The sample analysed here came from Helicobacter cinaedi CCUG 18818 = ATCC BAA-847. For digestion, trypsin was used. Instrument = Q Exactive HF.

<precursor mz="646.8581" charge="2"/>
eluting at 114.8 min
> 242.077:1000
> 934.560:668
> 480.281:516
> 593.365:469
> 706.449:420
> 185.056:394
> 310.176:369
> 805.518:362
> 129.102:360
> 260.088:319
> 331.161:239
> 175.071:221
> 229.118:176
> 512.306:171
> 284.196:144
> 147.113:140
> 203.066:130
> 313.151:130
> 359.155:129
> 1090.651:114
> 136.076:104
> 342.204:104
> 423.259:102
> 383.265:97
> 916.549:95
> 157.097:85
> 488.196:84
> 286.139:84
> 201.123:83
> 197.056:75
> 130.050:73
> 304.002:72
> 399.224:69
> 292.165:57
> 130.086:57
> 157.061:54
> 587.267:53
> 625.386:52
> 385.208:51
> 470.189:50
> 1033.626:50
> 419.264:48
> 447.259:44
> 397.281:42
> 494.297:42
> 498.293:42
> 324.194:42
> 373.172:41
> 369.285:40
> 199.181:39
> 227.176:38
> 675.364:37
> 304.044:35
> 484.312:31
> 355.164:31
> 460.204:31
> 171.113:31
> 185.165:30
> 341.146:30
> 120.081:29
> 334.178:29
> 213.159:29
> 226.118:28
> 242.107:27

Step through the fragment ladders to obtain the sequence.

With m/z 646.8581 and charge 2+, the precursor has a neutral mass of 1291.702 Da.

y series, reading in from the C-terminus, initial value water plus a proton (19.018):
y1 147.113: +128.095 = K
y2 310.176: +163.063 = Y
y3 423.259: +113.083 = L/I
y4 480.281: +57.022 = G
y5 593.365: +113.084 = L/I
y6 706.449: +113.084 = L/I
y7 805.518: +99.069 = V
y8 934.560: +129.042 = E
y9 1033.626: +99.066 = V
y10 1090.651: +57.025 = G
How far from the last y ion to MH+? 202.06 = a mass that would fit A + M, or D + S

b ladder from the N-terminus, baseline proton = 1.007:
b2 203.066: +202.059 = a mass that would fit A + M, or D + S
b3 260.088: +57.022 = G
b4 359.155: +99.067 = V
b5 488.196: +129.041 = E
b6 587.267: +99.071 = V

Result: {202.059}GVEVLLGLYK, incomplete where a mass is shown. Mass does not tell L from I, so L stands for either.

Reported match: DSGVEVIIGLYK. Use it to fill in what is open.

- DS: calculated 202.059, observed 202.059
Its calculated mass is 1291.702 Da, and the precursor gives 1291.702.

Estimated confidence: near certain
Marked peaks: y1 +K at 147.113; y2 +Y at 310.176; y3 +L at 423.259; y4 +G at 480.281; y5 +I at 593.365; y6 +I at 706.449; y7 +V at 805.518; y8 +E at 934.560; y9 +V at 1033.626; y10 +G at 1090.651; b2 +DS at 203.066; b3 +G at 260.088; b4 +V at 359.155; b5 +E at 488.196; b6 +V at 587.267; y1-H2O at 129.102; y1-NH3 at 130.086; y2-H2O at 292.165; y8-H2O at 916.549; b2-H2O at 185.056; b3-H2O at 242.077; b4-H2O at 341.146; b5-H2O at 470.189; a2 at 175.071; a4 at 331.161; a5 at 460.204; internal GV at 157.097; internal IG at 171.113; internal VI-CO at 185.165; internal II-CO at 199.181; internal VE-CO at 201.123; internal VI at 213.159; internal II at 227.176; internal VE at 229.118; internal IIG at 284.196; internal GVE at 286.139; internal EVI-H2O at 324.194; internal GLY at 334.178; internal EVI at 342.204; internal SGVE at 373.172; internal VIIG at 383.265; internal GVEV at 385.208; internal IIGL at 397.281; internal IGLY at 447.259; immonium Y at 136.076